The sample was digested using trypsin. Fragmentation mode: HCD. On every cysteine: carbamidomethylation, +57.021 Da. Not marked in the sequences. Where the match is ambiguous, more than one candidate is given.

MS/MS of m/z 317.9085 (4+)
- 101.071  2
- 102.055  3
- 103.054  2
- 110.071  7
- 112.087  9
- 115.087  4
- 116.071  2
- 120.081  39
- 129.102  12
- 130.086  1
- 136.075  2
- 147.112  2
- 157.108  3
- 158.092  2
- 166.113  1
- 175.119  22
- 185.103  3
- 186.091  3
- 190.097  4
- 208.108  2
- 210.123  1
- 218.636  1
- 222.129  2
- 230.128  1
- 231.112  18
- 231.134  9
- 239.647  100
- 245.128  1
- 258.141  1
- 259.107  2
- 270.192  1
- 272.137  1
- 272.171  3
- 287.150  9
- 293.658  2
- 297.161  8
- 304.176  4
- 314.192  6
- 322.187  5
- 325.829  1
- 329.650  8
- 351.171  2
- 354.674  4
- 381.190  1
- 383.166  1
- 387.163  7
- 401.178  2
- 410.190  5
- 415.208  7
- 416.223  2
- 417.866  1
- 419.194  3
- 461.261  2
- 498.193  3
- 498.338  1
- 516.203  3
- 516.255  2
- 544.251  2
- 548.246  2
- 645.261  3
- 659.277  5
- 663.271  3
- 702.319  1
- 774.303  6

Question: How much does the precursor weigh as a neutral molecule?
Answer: 1267.605 Da. Working: subtract the proton mass 1.00728 from the m/z, then multiply by 4.

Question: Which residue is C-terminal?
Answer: It is arginine (R).

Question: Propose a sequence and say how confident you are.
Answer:
- QFREDDFRR (prob. 99%)

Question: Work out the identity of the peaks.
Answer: 101.071 (a1) | 102.055 (imm. E) | 112.087 (imm. R-NH3) | 120.081 (imm. F) | 157.108 (y1-H2O) | 158.092 (y1-NH3) | 166.113 (y2++) | 175.119 (y1) | 208.108 (b3-NH3++) | 231.134 (y3-NH3++) | 239.647 (y3++) | 259.107 (b2-NH3) | 272.137 (b4-H2O++) | 297.161 (y4++) | 304.176 (int. FR) | 314.192 (y2-NH3) | 329.650 (b5-H2O++) | 354.674 (y5++) | 383.166 (int. RED-H2O) | 387.163 (b6-H2O++) | 401.178 (int. RED) | 410.190 (y6-H2O++) | 415.208 (b3-NH3) | 419.194 (y6++) | 461.261 (y3-NH3) | 516.203 (int. REDD) | 544.251 (b4-NH3) | 548.246 (int. FRED) | 659.277 (b5-NH3) | 774.303 (b6-NH3)